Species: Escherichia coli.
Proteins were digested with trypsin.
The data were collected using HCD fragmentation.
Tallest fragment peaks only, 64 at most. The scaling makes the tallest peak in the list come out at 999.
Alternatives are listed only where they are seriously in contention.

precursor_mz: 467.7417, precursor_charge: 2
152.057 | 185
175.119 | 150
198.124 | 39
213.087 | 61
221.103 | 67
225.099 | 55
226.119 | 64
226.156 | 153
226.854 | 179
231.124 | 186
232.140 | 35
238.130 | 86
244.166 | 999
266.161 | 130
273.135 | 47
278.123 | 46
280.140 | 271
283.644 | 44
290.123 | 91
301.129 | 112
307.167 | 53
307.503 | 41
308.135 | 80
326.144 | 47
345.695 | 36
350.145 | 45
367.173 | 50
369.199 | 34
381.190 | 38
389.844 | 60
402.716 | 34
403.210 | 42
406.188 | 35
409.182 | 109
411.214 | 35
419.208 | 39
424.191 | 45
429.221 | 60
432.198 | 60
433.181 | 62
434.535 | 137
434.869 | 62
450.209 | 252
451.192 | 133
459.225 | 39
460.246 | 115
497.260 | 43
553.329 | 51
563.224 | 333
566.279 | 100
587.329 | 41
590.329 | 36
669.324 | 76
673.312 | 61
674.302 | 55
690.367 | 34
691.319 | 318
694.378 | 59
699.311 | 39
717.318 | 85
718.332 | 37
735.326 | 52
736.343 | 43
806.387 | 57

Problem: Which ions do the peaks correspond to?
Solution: 244.166 y(2), 669.324 y(5), 806.387 y(6), 266.161 b(2), 429.221 b(3), 691.319 b(5), 226.156 y(2)-H2O, 411.214 b(3)-H2O, 280.140 b(4)-NH3++, 673.312 b(5)-H2O, 459.225 parent-NH3++, 563.224 int HYFD

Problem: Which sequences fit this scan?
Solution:
* KHYFDPK (prob. 0.98)

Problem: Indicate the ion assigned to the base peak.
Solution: m/z 244.166 is identified as y(2), representing the last 2 residues (PK), charge 1+.

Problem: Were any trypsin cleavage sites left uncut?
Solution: The enzyme failed to cut after K1, giving a count of 1.

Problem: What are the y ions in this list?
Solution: y2, y5 and y6.

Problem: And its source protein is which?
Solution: Dihydrolipoyl dehydrogenase (lpdA, P0A9P2), residues 339 to 345.